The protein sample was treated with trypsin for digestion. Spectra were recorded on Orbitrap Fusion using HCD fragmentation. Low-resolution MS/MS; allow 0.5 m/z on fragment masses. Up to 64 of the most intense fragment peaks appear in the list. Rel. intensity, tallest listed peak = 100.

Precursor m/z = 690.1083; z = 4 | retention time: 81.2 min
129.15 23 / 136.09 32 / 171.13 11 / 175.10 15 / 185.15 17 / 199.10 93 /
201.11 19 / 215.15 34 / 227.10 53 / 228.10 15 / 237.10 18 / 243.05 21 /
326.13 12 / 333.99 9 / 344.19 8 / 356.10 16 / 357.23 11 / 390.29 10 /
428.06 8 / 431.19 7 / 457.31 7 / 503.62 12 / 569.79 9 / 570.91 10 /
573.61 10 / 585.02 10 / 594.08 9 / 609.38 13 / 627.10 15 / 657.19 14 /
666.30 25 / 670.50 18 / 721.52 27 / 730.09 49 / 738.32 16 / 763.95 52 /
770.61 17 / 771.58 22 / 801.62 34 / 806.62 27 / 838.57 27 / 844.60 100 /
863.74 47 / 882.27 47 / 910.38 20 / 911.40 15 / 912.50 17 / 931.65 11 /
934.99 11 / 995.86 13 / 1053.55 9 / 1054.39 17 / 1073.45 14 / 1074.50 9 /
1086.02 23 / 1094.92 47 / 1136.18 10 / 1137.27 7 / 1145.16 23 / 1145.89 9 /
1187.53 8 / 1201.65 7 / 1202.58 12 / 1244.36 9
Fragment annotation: 390.29 (y3), 910.38 (y7), 1073.45 (y8), 1187.53 (y9), 1244.36 (y10), 569.79 (y14+++), 1094.92 (y18++), 730.09 (y18+++), 1145.16 (y19++), 763.95 (y19+++), 1201.65 (y20++), 801.62 (y20+++), 844.60 (y21+++), 882.27 (y22+++), 227.10 (b2), 356.10 (b3), 1136.18 (y19-H2O++), 199.10 (a2), 666.30 (y5 or y11++), 136.09 (imm. Y), 911.40 (y7 isotope), 1074.50 (y8 isotope)
Interpretation: ILEITPERVIDFSGNYEDYLRSK (very strong, 99%)
Calculated mass: 2756.4021 Da
Error: +0.7 ppm
Explained intensity: 51%
Backbone bonds with an ion: 11 of 22
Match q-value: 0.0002
Order not fixed by the main ion series: P6-V9, I10-S13, E17-L20, R21-K23